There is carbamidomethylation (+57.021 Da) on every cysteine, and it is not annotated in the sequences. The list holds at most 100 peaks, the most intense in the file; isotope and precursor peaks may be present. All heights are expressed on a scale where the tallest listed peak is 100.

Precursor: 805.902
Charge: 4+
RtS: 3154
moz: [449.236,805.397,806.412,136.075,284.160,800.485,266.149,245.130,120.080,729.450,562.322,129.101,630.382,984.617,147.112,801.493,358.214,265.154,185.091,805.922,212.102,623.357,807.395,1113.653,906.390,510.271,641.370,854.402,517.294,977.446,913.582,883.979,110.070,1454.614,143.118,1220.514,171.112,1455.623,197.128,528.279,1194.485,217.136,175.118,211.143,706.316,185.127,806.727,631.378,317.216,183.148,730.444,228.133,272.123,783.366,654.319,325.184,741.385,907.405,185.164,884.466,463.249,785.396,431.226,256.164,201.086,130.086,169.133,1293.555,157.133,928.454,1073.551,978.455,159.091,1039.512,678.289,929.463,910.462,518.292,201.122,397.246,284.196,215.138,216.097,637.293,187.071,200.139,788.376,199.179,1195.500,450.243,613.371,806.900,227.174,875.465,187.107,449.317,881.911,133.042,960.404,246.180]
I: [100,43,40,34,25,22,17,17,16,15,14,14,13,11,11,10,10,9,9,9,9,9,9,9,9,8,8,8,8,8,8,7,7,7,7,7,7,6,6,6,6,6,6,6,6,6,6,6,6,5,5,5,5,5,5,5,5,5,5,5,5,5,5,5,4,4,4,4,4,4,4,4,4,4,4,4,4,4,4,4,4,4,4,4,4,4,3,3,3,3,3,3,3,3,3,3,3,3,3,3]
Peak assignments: 129.101 -> y1-H2O | 130.086 -> y1-NH3 | 136.075 -> imm(Y) | 147.112 -> y1 | 228.133 -> internal AVG | 246.180 -> y2 | 256.164 -> internal ALA | 272.123 -> internal VGD | 284.196 -> internal LAV | 317.216 -> y3 | 325.184 -> internal PNL | 517.294 -> y5 | 518.292 -> y5 isotope | 630.382 -> y6 | 706.316 -> b7 | 729.450 -> y7 | 741.385 -> b8-CH4SO | 788.376 -> b8-NH3 | 800.485 -> y8 | 801.493 -> y8 isotope | 875.465 -> y18-NH3++ | 883.979 -> y18++ | 913.582 -> y9 | 960.404 -> b10-NH3 | 977.446 -> b10 | 978.455 -> b10 isotope | 984.617 -> y10 | 1113.653 -> y11 | 1220.514 -> b13 | 1454.614 -> b15 | 1455.623 -> b15 isotope
Sequence: SKGM[Oxidation]NTAVGDEGGYAPNLGSNAEALAVIAEAVK
Confidence: strong
Mods: oxidation on M4; Elemental formula: C136H222N38O50S; Share of listed intensity explained: 30%; Bonds covered: 14 of 32; Neutral mass: 3219.579 Da; Residues the ladder does not order: S1-A7, V8-D10, E11-G13, Y14-A15, P16-A22, A29-E30

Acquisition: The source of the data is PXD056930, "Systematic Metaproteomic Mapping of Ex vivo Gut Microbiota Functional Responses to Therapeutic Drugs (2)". The protease used was trypsin. Note that the data were acquired on Orbitrap Exploris 480 with HCD fragmentation.